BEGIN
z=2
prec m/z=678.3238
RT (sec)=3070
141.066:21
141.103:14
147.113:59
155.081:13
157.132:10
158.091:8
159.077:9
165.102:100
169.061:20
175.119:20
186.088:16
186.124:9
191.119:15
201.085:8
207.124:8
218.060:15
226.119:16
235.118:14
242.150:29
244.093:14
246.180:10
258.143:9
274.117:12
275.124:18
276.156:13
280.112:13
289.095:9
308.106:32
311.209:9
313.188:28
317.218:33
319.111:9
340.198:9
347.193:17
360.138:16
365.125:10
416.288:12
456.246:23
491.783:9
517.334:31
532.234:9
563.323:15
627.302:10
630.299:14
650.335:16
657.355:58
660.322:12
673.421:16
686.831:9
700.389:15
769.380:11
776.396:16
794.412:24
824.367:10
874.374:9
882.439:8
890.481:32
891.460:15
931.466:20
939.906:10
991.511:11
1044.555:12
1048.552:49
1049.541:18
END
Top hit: FC[+57.0215]GTGC[+57.0215]GVTVAVK
Posterior probability: 0.99
Not ruled out: none in contention
PTMs: carbamidomethylation on C2 and carbamidomethylation on C6
Formula: C57H94N16O18S2
Theoretical neutral mass: 1354.6373 Da
Error: -3.2 ppm
Explained intensity: 27%
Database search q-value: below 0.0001
Protein match: Periplasmic nitrate reductase (napA, Q1LFZ5)
Organism: Cupriavidus metallidurans
Neutral mass: 1354.633 Da
Residues whose order the peaks leave open: F1-C2, G5-C6, G7-V8
Peak identities:
147.113	y1
1048.552	y11
317.218	y3
890.481	y9
308.106	b2
517.334	y5
673.421	y7
280.112	a2
416.288	y4
991.511	y10
365.125	b3
246.180	y2
258.143	internal GVT

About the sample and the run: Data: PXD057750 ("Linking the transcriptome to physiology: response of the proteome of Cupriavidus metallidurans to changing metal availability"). The sample originates from Cupriavidus metallidurans CH34. Conditions of this sample: medium: Tris-buffered mineral salt medium with sodium gluconate. The digest was prepared with trypsin. Measured on Orbitrap Exploris 480 (HCD).